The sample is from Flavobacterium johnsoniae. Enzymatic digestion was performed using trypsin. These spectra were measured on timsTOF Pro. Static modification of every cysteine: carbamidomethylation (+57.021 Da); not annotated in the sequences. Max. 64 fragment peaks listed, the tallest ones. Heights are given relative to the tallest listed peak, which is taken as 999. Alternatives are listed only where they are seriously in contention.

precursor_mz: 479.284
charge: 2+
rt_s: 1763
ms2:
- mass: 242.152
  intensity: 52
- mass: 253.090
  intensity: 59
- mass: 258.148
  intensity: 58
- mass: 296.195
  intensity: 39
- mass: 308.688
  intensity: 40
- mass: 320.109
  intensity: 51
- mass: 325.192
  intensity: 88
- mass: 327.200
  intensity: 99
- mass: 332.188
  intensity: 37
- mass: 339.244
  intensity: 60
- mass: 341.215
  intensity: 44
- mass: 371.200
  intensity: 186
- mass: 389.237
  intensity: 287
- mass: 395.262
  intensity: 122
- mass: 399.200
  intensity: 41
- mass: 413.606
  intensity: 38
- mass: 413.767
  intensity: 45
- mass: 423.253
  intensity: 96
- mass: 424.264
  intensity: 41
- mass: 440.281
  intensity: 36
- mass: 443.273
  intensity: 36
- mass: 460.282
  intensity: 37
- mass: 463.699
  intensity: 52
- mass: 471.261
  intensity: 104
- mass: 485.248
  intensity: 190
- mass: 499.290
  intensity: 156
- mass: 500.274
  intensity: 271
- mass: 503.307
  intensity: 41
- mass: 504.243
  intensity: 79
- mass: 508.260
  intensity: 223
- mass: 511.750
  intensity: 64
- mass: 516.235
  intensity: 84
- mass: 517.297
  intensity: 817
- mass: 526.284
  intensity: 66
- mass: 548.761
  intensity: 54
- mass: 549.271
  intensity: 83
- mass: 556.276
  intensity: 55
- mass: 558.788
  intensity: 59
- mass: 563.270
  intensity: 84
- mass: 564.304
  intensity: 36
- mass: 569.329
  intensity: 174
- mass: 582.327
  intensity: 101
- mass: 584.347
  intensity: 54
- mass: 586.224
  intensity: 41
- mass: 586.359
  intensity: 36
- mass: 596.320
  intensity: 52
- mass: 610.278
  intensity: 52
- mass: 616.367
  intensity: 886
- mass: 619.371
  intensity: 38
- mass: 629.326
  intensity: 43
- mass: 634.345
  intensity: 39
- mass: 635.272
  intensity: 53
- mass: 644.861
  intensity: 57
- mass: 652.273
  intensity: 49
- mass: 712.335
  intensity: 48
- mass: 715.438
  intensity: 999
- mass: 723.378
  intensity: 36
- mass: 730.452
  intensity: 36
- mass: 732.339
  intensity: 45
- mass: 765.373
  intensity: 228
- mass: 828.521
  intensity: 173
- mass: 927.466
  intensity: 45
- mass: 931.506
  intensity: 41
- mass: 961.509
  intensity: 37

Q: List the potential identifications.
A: ELVVQIEK (prob. 99%)

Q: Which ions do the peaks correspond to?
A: 389.24 [y3], 517.30 [y4], 616.37 [y5], 308.69 [y5++], 715.44 [y6], 828.52 [y7], 569.33 [b5], 258.15 [y2-H2O], 499.29 [y4-H2O], 500.27 [y4-NH3], 423.25 [b4-H2O], 242.15 [internal-QI], 327.20 [internal-VVQ]

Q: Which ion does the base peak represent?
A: The ion observed at m/z 715.438 is y6. It represents the last 6 residues (VVQIEK), charge 1+.